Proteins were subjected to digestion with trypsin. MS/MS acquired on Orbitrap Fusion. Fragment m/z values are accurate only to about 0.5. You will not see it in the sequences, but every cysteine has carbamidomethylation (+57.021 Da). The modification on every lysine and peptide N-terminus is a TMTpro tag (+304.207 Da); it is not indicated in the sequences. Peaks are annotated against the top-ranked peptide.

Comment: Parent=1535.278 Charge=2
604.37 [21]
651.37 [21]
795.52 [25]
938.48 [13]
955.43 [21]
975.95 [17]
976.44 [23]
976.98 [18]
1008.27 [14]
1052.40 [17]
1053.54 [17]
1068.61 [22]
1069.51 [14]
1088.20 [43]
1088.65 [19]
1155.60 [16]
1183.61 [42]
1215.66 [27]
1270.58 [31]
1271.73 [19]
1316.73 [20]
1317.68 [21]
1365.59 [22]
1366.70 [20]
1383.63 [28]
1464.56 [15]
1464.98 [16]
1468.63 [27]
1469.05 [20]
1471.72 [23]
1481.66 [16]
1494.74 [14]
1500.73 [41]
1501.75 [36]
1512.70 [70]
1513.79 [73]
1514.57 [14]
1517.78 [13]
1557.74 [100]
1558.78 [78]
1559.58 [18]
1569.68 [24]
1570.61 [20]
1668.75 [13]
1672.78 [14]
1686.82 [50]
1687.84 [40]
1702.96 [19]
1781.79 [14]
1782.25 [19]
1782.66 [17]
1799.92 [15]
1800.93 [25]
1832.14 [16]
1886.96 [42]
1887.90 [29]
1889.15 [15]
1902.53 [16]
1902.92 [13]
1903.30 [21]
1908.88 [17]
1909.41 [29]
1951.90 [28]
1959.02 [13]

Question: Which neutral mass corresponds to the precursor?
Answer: 3068.541 Da, found by subtracting 1.00728 from the m/z and multiplying the difference by 2.

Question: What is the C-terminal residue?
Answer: The residue is lysine (K).

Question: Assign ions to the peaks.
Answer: 604.37 is b3, 651.37 is y3, 795.52 is y5, 938.48 is b6, 955.43 is y6, 1052.40 is b8, 1068.61 is y7, 1069.51 is y7+i, 1155.60 is a9, 1183.61 is b9, 1215.66 is y8, 1270.58 is b10, 1271.73 is b10+i, 1316.73 is y9, 1317.68 is y9+i, 1365.59 is b11-H2O, 1366.70 is b11-H2O+i, 1383.63 is b11, 1494.74 is b12-H2O, 1500.73 is y11, 1501.75 is y11+i, 1512.70 is b12, 1513.79 is b12+i, 1557.74 is y12, 1558.78 is y12+i, 1569.68 is b13, 1570.61 is b13+i, 1686.82 is y13, 1687.84 is y13+i, 1799.92 is y14, 1886.96 is y15, 1887.90 is y15+i

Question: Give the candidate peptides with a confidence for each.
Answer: VTVSCSGGMSLEGPSTFLCGSSLK - very high, 99%